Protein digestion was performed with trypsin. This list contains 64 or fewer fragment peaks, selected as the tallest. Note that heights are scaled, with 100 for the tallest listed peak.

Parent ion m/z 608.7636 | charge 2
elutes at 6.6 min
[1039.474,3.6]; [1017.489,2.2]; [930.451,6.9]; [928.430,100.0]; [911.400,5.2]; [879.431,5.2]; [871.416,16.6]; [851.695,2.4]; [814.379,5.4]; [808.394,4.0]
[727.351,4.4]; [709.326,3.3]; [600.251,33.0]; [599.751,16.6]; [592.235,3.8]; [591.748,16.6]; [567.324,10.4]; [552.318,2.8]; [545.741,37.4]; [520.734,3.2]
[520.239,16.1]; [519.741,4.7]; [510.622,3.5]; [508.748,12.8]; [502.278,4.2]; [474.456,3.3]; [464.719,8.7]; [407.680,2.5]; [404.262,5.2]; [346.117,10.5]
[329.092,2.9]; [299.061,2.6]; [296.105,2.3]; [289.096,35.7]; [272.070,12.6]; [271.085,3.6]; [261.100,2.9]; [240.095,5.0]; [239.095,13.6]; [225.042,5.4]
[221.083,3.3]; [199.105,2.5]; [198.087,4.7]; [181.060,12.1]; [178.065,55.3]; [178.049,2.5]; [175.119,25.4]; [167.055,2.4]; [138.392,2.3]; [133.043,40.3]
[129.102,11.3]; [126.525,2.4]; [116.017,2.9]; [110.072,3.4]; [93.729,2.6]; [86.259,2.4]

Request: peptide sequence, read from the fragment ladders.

The neutral mass is 1215.513 Da for the 2+ precursor at m/z 608.7636.

y ions, from the C-terminus, starting at water plus a proton (19.018):
y1 175.119: +156.101 = R
y3 404.262: +229.143 = a gap that may be K + T (this step gives no order)
y4 567.324: +163.062 = Y
y5 727.351: +160.027 = C(+57.02)
y6 814.379: +87.028 = S
y7 871.416: +57.037 = G
y8 928.430: +57.014 = G
Step from the final y ion to the whole peptide (MH+): 288.09 = a gap that may be C(+57.02) + Q (this step gives no order)

b series, N-terminal end first, starting from the mass of a proton (1.007):
b2 289.096: +288.089 = a gap that may be C(+57.02) + Q (this step gives no order)
b3 346.117: +57.021 = G

The steps fix <gap 288.089>GGSC(+57.02)Y<gap 229.143>R, where a mass stands for residues that they leave open.

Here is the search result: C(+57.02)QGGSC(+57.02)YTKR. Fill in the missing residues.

C(+57.02)Q weighs 288.089, for the gap of 288.089.
TK weighs 229.143, for the gap of 229.143.
Total: 1215.512 Da calculated, 1215.513 Da from the precursor.

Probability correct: 0.99
Explained peaks:
mz,ion
133.043,a1
175.119,y1
261.100,a2
271.085,b2-H2O
272.070,b2-NH3
289.096,b2
329.092,b3-NH3
346.117,b3
404.262,y3
464.719,y8^2
519.741,y9-H2O^2
520.239,y9-NH3^2
567.324,y4
599.751,precursor-H2O^2
600.251,precursor-NH3^2
727.351,y5
814.379,y6
871.416,y7
911.400,y8-NH3
928.430,y8
1039.474,y9-NH3